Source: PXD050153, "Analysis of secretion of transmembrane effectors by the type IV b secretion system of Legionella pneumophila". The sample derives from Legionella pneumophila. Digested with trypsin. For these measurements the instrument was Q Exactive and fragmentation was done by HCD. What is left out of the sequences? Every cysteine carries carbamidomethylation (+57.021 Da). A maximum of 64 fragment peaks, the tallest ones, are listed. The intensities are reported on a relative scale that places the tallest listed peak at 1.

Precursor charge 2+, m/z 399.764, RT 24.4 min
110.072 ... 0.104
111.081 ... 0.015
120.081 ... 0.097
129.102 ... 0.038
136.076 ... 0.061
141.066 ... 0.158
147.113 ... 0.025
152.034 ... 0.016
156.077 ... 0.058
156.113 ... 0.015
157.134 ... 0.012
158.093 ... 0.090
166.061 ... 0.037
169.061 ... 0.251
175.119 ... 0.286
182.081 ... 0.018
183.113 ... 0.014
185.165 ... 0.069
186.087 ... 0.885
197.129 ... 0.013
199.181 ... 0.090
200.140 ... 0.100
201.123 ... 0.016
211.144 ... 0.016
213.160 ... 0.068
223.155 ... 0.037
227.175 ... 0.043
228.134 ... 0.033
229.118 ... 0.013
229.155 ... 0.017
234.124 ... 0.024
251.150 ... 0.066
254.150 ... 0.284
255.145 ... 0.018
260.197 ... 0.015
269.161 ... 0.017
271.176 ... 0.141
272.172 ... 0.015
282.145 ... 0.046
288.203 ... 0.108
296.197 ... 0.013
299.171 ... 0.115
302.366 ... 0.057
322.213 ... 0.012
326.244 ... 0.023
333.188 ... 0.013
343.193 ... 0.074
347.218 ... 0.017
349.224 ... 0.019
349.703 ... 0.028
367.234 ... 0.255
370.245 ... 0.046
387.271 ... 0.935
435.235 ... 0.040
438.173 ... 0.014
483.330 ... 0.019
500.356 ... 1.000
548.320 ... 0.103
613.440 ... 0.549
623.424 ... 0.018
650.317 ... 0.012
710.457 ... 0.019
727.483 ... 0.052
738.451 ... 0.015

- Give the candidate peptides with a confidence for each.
  ANIIVIR
Conf.: high, 99%

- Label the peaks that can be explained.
  m/z 500.356: y4
m/z 387.271: y3
m/z 186.087: b2
m/z 613.440: y5
m/z 175.119: y1
m/z 169.061: b2-NH3
m/z 271.176: a3
m/z 299.171: b3
m/z 288.203: y2
m/z 200.140: int. NI-CO
m/z 199.181: int. II-CO
m/z 158.093: a2
m/z 185.165: int. IV-CO
m/z 213.160: int. IV
m/z 727.483: y6
m/z 370.245: y3-NH3
m/z 282.145: b3-NH3
m/z 227.175: int. II
m/z 228.134: int. NI
m/z 326.244: int. IIV
m/z 483.330: y4-NH3
m/z 710.457: y6-NH3

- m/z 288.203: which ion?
  Ion y2 is the peak at m/z 288.203: the last 2 residues (IR), charge 1+.

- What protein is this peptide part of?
  MetQ/NlpA family lipoprotein (C3928_09225, A0A2S6EYH5), residues 220 to 226; the same sequence is also encoded elsewhere (other genes: 3).